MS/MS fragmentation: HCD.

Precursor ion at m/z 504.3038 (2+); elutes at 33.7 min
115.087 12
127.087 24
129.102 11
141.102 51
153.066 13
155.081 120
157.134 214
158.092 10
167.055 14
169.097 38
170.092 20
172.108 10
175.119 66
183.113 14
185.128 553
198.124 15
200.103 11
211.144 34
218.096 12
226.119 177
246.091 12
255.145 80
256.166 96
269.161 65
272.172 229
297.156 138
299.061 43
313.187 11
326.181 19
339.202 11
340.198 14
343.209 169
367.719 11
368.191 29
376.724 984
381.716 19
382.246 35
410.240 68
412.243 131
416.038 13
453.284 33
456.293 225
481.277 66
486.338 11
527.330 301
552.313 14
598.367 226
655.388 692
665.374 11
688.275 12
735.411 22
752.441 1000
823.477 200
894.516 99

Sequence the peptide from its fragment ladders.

Since the precursor at m/z 504.3038 has charge 2+, its neutral mass is 1006.593 Da.

y ladder (C-terminus first), start = water + proton (19.018):
y1 175.119: +156.101 = R
y2 272.172: +97.053 = P
y3 343.209: +71.037 = A
y4 456.293: +113.084 = L/I
y5 527.330: +71.037 = A
y6 598.367: +71.037 = A
y7 655.388: +57.021 = G
y8 752.441: +97.053 = P
y9 823.477: +71.036 = A
y10 894.516: +71.039 = A
Intact peptide (MH+) less the final y ion: 113.08 = L/I

b ladder, read from the N-terminal end, beginning with a proton (1.007):
b2 185.128: +184.121 = a mass that would fit A + L/I
b3 256.166: +71.038 = A
b5 410.240: +154.074 = a mass that would fit G + P
b6 481.277: +71.037 = A
b7 552.313: +71.036 = A

LAAPGAALAPR matches; calculated mass 1006.592 Da. The mass differences alone cannot distinguish L from I.

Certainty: very high
Peak identities: y_8 (752.44), y_8 2+ (376.72), y_7 (655.39), b_2 (185.13), y_5 (527.33), y_2 (272.17), y_6 (598.37), y_4 (456.29), a_2 (157.13), y_9 (823.48), internal APG (226.12), y_3 (343.21), internal AAPG (297.16), y_9 2+ (412.24), internal PG (155.08), y_10 (894.52), b_3 (256.17), y_2-NH3 (255.15), b_5 (410.24), y_1 (175.12), b_6 (481.28), internal AP-CO (141.10), internal AP (169.10), a_5 (382.25), a_6 (453.28), internal PG-CO (127.09), y_8-NH3 (735.41), y_3-NH3 (326.18), b_7 (552.31), internal GAA (200.10), internal GAAL (313.19), y_1-NH3 (158.09)